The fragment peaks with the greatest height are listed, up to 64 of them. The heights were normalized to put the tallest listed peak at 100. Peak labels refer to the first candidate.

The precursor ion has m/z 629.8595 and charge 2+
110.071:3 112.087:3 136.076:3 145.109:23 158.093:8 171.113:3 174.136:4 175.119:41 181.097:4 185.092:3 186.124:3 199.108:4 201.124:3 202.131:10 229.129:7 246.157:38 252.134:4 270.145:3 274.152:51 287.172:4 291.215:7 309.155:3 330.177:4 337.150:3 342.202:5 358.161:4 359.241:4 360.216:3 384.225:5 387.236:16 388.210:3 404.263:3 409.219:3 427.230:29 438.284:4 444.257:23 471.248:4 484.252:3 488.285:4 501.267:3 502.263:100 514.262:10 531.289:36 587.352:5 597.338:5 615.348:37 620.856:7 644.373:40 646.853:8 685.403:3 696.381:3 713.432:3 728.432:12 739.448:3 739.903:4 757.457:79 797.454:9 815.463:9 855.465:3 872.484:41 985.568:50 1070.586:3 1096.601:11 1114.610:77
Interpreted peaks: 175.119 [y(1)+ +R]; 246.157 [y(2)+ +A]; 444.257 [y(4)+ +PT]; 531.289 [y(5)+ +S]; 644.373 [y(6)+ +L]; 757.457 [y(7)+ +L]; 872.484 [y(8)+ +D]; 985.568 [y(9)+ +L]; 274.152 [b(1)+ +[iTRAQ4plex]-E]; 387.236 [b(2)+ +L]; 502.263 [b(3)+ +D]; 615.348 [b(4)+ +L]; 728.432 [b(5)+ +L]; 815.463 [b(6)+ +S]; 158.093 [y(1)-NH3+]; 229.129 [y(2)-NH3+]; 330.177 [y(3)-NH3+]; 427.230 [y(4)-NH3+]; 514.262 [y(5)-NH3+]; 739.448 [y(7)-H2O+]; 855.465 [y(8)-NH3+]; 484.252 [b(3)-H2O+]; 597.338 [b(4)-H2O+]; 797.454 [b(6)-H2O+]; 359.241 [a(2)+]; 587.352 [a(4)+]; 620.856 [parent-H2O++]; 171.113 [internal PT-CO]; 181.097 [internal PT-H2O]; 185.092 [internal SP]; 199.108 [internal PT]; 201.124 [internal LS]; 252.134 [internal PTA-H2O]; 270.145 [internal PTA]; 342.202 [internal LDL]; 112.087 [imm(R-NH3)]; 145.109 [tag ion]
Likeliest peptide: [iTRAQ4plex]-ELDLLSPTAR
How sure: 0.99
Also possible: n/a
Elemental formula: C52[13C]3H95N14[15N]O18
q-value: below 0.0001
From protein: Prominin-2 (Prom2, Q3UUY6)
Position in protein: 595-604
Organism: Mus musculus
Neutral mass: 1257.704 Da
Order not shown by the fragments: P7-T8

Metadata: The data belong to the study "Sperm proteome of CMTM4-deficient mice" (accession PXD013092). Organism of origin: Mus musculus. The sample: material: sperm; itraq mix: Cmtm4 knockout and wild type. The digesting enzyme was trypsin. The peptides were measured on Q Exactive.